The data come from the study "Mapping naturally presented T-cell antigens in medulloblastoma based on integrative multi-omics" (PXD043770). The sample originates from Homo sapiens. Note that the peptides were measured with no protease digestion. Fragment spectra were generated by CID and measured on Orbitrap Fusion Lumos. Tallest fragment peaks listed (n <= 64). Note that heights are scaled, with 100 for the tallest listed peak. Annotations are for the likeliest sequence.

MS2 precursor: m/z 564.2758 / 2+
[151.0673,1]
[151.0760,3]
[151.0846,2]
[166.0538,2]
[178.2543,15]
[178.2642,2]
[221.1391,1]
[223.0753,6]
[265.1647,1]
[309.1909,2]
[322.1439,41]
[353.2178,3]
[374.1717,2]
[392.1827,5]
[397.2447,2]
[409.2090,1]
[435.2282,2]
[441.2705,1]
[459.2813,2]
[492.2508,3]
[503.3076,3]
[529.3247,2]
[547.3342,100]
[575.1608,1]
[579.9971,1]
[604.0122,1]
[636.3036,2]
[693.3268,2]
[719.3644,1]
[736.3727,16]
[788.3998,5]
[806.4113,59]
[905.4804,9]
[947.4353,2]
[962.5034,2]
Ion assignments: 166.0538: y1 +M(+15.99); 223.0753: y2 +G; 322.1439: y3 +V; 435.2282: y4 +I; 492.2508: y5 +G; 736.3727: y7 +PF; 392.1827: b3 +EVY; 636.3036: b5 +PF; 693.3268: b6 +G; 806.4113: b7 +I; 905.4804: b8 +V; 962.5034: b9 +G; 374.1717: b3-H2O; 788.3998: b7-H2O
Possible sequences:
1. EVYPFGIVGM(+15.99) (0.99)
Modifications: oxidation on M10
Elemental formula: C53H78N10O15S
Precursor error: +0.1 ppm
Explained intensity: 51%
Source protein: Cold shock domain-containing protein E1 (CSDE1, O75534)
Position in protein: 630-639
Organism: Homo sapiens
Measured neutral mass: 1126.537 Da